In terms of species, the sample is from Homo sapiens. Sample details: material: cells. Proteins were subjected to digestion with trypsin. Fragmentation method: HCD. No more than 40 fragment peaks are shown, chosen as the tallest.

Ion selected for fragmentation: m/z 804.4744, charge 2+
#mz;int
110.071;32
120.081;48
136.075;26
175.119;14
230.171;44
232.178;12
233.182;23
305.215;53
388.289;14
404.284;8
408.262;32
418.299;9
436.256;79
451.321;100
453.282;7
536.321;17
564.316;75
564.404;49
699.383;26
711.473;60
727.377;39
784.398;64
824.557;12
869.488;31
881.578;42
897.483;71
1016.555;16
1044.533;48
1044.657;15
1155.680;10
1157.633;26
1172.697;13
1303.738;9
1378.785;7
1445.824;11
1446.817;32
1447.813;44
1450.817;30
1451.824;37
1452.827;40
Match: [+304.2071]-MQYGLFLK[+304.2071] [very strong]
Modifications: a TMTpro tag on the N-terminus and a TMTpro tag on K8
Mass error: -3.7 ppm
Share of listed intensity explained: 66%
Backbone bonds with an ion: 7 of 7
Neutral mass: 1606.934 Da
Stretches of unproven order: none
Annotated peaks:
m/z 451.321: y1
m/z 436.256: b1
m/z 564.316: b2
m/z 897.483: b5
m/z 784.398: b4
m/z 711.473: y3
m/z 305.215: cleaved tag
m/z 564.404: y2
m/z 120.081: imm(F)
m/z 881.578: y5
m/z 727.377: b3
m/z 408.262: a1
m/z 869.488: a5
m/z 1157.633: b7
m/z 136.075: imm(Y)
m/z 699.383: a3
m/z 536.321: a2
m/z 1172.697: y7
m/z 824.557: y4
m/z 1155.680: y7-17